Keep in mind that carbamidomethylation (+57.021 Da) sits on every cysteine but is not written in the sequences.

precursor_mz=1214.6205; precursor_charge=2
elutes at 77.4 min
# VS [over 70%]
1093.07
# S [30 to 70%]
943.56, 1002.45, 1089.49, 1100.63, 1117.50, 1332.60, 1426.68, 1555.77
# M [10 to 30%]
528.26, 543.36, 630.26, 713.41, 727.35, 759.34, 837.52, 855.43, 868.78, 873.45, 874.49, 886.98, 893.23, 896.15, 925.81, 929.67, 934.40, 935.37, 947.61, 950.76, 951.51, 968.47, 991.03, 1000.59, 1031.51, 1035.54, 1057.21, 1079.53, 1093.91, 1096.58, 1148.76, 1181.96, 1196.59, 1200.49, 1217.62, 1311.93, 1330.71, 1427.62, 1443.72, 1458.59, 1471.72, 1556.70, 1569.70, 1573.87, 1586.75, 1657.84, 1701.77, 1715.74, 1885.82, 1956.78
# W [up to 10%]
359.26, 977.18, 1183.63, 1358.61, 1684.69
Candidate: LDSLVAQQLQSKN(deam)ECGILADPK
Estimated probability: 99%
Elemental formula: C103H174N28O37S | Intensity explained: 58% | Taxon: Homo sapiens | Neutral mass: 2427.226 Da | Residues the ladder does not order: L1-D2, A6-Q7, L18-A19, P21-K22
Fragment assignments: 359.26 is y3, 528.26 is b5, 543.36 is y5, 713.41 is y7, 727.35 is b7, 837.52 is b8-H2O, 855.43 is b8, 873.45 is y8, 886.98 is b16++, 943.56 is b17++, 951.51 is b9-NH3, 968.47 is b9, 1000.59 is y18++, 1002.45 is y9, 1035.54 is b19++, 1057.21 is y19++, 1079.53 is b10-NH3, 1093.07 is b20++, 1096.58 is b10, 1100.63 is y20++, 1117.50 is y10, 1183.63 is b11, 1332.60 is y12, 1426.68 is b13, 1427.62 is b13 iso1, 1443.72 is y13-NH3, 1555.77 is b14, 1573.87 is y14, 1701.77 is y15, 1715.74 is b15, 1885.82 is b17

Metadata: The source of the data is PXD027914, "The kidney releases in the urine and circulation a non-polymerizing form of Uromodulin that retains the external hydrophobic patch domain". The analysed material came from Homo sapiens. Conditions of this sample: method: Orbitrap Fusion Lumos, trypsin digest, CID. The proteins were cleaved with trypsin. Fragmentation method: CID. Fragment masses are of low resolution, good to about 0.5 m/z.